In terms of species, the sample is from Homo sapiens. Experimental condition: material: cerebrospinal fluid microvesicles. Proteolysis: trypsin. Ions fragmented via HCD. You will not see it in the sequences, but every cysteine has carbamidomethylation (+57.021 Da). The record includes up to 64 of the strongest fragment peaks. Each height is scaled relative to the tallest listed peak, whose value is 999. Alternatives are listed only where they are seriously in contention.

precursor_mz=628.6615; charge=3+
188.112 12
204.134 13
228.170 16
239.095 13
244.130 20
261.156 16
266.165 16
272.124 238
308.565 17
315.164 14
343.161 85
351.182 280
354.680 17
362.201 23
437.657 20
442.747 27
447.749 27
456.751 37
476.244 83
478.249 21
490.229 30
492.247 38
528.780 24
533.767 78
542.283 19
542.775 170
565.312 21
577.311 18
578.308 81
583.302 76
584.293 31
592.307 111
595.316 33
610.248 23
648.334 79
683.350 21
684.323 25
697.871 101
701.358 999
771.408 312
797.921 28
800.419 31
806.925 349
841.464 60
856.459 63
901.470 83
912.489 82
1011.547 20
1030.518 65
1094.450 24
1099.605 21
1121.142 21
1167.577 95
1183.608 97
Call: GDVAFVKHQ[Deamidated]TVPQNTGGK, 0.99
Modifications: deamidation on Q9
Molecular formula: C82H130N24O27
Bond coverage: 14 of 17
Measured neutral mass: 1882.963 Da
Order not fixed by the main ion series: G1-D2, P12-Q13, G17-K18
Peak labels:
701.358  y7
806.925  y15^2+
771.408  y14^2+
351.182  y7^2+
272.124  b3
542.775  b10^2+
592.307  b11^2+
697.871  y13^2+
1183.608  b11
1167.577  y11
343.161  b4
476.244  y5
901.470  y9
648.334  y12^2+
533.767  b10-18^2+
583.302  b11-18^2+
1030.518  y10
856.459  y16^2+
492.247  b9^2+
800.419  y8
584.293  y11^2+
490.229  b5
797.921  y15-18^2+
684.323  y7-17
362.201  y4
683.350  y7-18
244.130  a3
261.156  y3
228.170  internal-VK
315.164  a4
204.134  y2